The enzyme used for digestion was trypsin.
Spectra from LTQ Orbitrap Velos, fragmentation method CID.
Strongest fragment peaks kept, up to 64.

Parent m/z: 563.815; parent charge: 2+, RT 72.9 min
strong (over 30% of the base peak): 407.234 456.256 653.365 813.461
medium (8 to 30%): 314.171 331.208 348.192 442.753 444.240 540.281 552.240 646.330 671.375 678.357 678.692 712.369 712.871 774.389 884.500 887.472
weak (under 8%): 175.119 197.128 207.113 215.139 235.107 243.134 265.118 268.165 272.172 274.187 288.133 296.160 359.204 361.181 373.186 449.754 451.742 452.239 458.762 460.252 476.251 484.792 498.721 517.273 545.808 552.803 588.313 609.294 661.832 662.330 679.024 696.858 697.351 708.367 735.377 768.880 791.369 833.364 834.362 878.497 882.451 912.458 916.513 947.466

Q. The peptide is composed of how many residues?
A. Length: 10 residues.

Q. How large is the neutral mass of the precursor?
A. 1125.615 Da, from (m/z − 1.00728) × 2.

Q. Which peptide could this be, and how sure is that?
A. ELAPFLPSPR
Probability correct: 99%

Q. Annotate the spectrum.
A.
175.119 → y1+
272.172 → y2+
359.204 → y3+
456.256 → y4+
813.461 → y7+
407.234 → y7++
884.500 → y8+
442.753 → y8++
243.134 → b2+
314.171 → b3+
671.375 → b6+
296.160 → b3-H2O+
540.281 → b5-H2O+
653.365 → b6-H2O+
215.139 → a2+

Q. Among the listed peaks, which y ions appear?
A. y1, y2, y3, y4, y7 and y8.

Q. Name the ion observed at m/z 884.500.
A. At m/z 884.500: y8+, corresponding to the last 8 residues (APFLPSPR), charge 1+.

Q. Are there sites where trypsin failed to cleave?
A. No missed cleavages.

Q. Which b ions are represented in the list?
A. b2, b3 and b6.